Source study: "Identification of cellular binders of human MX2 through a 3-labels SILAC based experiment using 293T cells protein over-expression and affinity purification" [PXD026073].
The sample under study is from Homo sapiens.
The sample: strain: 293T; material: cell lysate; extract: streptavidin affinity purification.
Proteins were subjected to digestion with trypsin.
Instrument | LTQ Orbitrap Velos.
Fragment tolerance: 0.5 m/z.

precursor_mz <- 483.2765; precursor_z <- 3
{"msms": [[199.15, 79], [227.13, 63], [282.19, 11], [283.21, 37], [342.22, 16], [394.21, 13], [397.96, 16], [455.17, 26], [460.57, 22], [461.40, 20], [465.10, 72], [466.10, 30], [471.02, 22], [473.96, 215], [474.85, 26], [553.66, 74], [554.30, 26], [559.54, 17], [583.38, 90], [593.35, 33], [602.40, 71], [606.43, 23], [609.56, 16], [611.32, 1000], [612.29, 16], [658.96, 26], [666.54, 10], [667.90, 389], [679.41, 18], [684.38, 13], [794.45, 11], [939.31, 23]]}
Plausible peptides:
- ILDWHVANTDK[+4.0251]K[+4.0251] (confidence 0.99)
PTMs: a SILAC label on K11 and a SILAC label on K12; Molecular formula: C65H94[2H]8N18O19; Theoretical neutral mass: 1446.8071 Da; Explained intensity: 73%; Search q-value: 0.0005; Taxon: Homo sapiens; Observed mass: 1446.808 Da; Order taken from the database: W4-V6, A7-D10
Peaks accounted for: 283.21 -> y2 | 684.38 -> y6 | 553.66 -> y9++ | 611.32 -> y10++ | 667.90 -> y11++ | 227.13 -> b2 | 583.38 -> b10++ | 602.40 -> y10-H2O++ | 658.96 -> y11-H2O++ | 199.15 -> a2